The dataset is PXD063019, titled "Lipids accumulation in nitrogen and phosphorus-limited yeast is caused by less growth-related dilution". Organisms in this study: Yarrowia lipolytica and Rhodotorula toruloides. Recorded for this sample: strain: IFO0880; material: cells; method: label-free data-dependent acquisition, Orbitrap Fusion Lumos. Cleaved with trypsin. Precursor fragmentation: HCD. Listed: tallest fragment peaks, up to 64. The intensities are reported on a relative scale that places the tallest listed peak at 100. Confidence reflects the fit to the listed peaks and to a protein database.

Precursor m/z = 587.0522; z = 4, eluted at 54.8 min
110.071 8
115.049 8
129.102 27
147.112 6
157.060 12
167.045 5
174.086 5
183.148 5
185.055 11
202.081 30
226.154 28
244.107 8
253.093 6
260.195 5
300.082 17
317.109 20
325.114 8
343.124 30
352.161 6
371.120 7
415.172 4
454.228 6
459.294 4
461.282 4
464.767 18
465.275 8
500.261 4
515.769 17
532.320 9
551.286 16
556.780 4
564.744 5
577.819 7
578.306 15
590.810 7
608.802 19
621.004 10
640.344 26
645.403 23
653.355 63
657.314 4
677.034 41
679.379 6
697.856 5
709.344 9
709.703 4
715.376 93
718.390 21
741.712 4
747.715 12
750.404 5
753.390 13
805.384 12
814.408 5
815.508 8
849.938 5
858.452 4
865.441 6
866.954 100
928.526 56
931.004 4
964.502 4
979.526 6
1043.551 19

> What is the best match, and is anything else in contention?
SNDAPKPQLDVHDPIMQQAIK
Match probability: 0.99

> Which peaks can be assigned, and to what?
y1 at 147.112, y2 at 260.195, y4 at 459.294, y6 at 718.390, y8 at 928.526, y8^2 at 464.767, y9 at 1043.551, y10^2 at 590.810, y11^2 at 640.344, y12^2 at 697.856, y15^2 at 866.954, y15^3 at 578.306, y16^2 at 931.004, y16^3 at 621.004, y17^2 at 979.526, y17^3 at 653.355, y18^3 at 677.034, y19^3 at 715.376, y20^3 at 753.390, b2 at 202.081, b3 at 317.109, b13^2 at 709.344, b15^2 at 814.408, y1-H2O at 129.102, b2-NH3 at 185.055, b3-NH3 at 300.082, b4-NH3 at 371.120, a2 at 174.086, internal PK at 226.154, internal HD at 253.093, internal DVH at 352.161, internal PQLD at 454.228, internal PKPQLD at 679.379, imm. H at 110.071

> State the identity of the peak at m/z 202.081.
The peak at m/z 202.081 is b2: the first 2 residues (SN), charge 1+.

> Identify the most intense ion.
The signal at m/z 866.954 is annotated y15^2: the last 15 residues (PQLDVHDPIMQQAIK), charge 2+.

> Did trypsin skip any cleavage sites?
Missed cleavages: none.